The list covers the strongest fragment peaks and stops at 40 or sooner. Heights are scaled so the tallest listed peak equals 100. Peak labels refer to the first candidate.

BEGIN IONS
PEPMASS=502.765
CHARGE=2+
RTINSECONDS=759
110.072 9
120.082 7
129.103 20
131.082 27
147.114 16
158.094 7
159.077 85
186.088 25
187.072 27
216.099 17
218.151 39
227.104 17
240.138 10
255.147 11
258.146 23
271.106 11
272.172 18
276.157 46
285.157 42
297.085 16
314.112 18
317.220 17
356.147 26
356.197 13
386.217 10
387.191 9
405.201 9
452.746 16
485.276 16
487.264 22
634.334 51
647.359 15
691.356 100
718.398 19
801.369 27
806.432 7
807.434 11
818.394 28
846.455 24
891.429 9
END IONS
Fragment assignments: 147.114 y(1) +K, 218.151 y(2) +A, 647.359 y(6), 718.398 y(7) +A, 846.455 y(9) +GA, 159.077 b(2) +SA, 216.099 b(3) +G, 129.103 y(1)-H2O, 131.082 a(2)
Candidates:
1. SAGAAAQVMAK, 98%
Modifications: none
Molecular formula: C41H73N13O14S
Calculated monoisotopic mass: 1003.5121 Da
Matched intensity: 28%
Observed mass: 1003.515 Da

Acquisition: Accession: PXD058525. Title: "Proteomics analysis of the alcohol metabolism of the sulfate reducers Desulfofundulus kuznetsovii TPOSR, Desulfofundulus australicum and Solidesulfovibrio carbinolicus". Conditions of this sample: material: cells; genotype: wild type; treatment: electron donor: methanol; dose: 20 mM; medium: sulfate basal medium with cobalt and vitamin B12; time: mid-exponential phase. Enzymatic digestion was performed using trypsin. MS/MS on Orbitrap Exploris 480, fragmentation by HCD.